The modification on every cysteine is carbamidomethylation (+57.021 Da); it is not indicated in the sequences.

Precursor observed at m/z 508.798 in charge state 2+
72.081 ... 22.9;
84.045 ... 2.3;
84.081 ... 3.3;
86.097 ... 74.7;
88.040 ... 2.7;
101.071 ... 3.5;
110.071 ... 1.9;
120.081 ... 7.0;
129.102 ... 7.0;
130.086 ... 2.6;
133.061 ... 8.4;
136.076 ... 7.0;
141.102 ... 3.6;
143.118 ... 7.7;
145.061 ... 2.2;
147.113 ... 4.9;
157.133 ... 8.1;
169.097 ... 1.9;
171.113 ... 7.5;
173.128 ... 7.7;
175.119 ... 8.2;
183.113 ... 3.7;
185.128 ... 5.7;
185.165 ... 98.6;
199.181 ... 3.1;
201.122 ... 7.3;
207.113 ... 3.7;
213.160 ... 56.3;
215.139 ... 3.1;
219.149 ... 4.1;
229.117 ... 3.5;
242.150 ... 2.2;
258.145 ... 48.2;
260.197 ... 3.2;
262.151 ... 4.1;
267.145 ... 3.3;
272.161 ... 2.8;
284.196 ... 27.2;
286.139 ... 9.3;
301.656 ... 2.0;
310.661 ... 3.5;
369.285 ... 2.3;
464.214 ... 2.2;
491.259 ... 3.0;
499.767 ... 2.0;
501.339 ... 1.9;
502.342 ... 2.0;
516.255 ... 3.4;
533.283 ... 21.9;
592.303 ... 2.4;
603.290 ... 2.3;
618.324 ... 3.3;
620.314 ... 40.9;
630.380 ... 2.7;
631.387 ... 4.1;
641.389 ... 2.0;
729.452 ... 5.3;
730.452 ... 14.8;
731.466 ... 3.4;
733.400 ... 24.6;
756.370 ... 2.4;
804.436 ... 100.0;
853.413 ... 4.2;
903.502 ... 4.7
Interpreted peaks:
  72.081 Imm-V
  86.097 Imm-L/I
  120.081 Imm-F
  143.118 int VA-CO
  157.133 int AL-CO
  171.113 int VA
  173.128 int LS-CO
  175.119 y1
  183.113 int LS-H2O
  185.128 int AL
  185.165 a2
  201.122 int LS
  213.160 b2
  267.145 y4^2
  272.161 int ALS
  284.196 b3
  301.656 y5-H2O^2
  310.661 y5^2
  516.255 y4-NH3
  533.283 y4
  603.290 y5-NH3
  620.314 y5
  733.400 y6
  804.436 y7
  903.502 y8
Peptide call: LVALSPNFR [very strong]
Modified residues: none
Elemental formula: C47H77N13O12
Intensity explained: 74%

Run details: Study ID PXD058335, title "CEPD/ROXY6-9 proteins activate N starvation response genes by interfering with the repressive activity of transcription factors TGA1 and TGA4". The origin of the sample is Arabidopsis thaliana. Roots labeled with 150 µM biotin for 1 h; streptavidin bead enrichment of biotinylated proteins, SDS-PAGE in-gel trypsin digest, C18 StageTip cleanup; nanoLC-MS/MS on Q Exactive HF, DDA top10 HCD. The sample: strain: Col-0; material: root; treatment: biotin 150 µM, 1 h; extract: streptavidin pull-down of biotinylated proteins. Protease: trypsin. Source instrument: Q Exactive HF. Fragment m/z values are singly charged equivalents where a charge could be assigned, and as recorded otherwise.